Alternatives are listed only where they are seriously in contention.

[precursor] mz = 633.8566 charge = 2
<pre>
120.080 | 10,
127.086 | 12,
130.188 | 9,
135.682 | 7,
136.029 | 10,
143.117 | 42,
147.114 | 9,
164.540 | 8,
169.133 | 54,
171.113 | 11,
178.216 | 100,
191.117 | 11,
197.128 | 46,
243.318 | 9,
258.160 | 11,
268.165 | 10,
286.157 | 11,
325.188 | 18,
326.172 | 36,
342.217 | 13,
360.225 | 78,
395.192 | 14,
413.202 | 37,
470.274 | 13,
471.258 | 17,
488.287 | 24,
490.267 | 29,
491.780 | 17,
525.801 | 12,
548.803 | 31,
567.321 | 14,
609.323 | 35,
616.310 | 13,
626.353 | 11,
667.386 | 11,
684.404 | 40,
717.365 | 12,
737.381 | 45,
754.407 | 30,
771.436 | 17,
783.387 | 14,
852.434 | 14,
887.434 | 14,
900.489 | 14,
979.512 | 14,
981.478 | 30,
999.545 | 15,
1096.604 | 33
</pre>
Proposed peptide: AVPVESPVQK(+114.04)V (99%)
Mods: a diglycine remnant of ubiquitin on K10; Backbone bonds with an ion: 7 of 10; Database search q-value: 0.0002; Precursor neutral mass: 1265.699 Da
Peak annotations:
mz,ion
143.117,a2+
171.113,b2+
268.165,b3+
325.188,int. PVQ
326.172,int. PVE
342.217,y2-H2O+
360.225,y2+
413.202,int. PVES
470.274,y3-H2O+
471.258,y3-NH3+
488.287,y3+
548.803,y9++
567.321,int. PVQK(+114.04)
609.323,int. PVESPV
667.386,y5-NH3+
684.404,y5+
754.407,y6-NH3+
771.436,y6+
900.489,y7+
999.545,y8+
1096.604,y9+

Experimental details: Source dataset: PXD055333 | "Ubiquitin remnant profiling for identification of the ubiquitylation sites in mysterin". The sample is from Homo sapiens. Experimental condition: strain: HEK293T; material: cells; genotype: mysterin ATPase mutant (K2426A/K2775A) overexpression; extract: K-ε-GG ubiquitin remnant peptide enrichment. The protease here was trypsin. MS instrument: Orbitrap Fusion Lumos | fragmentation: HCD.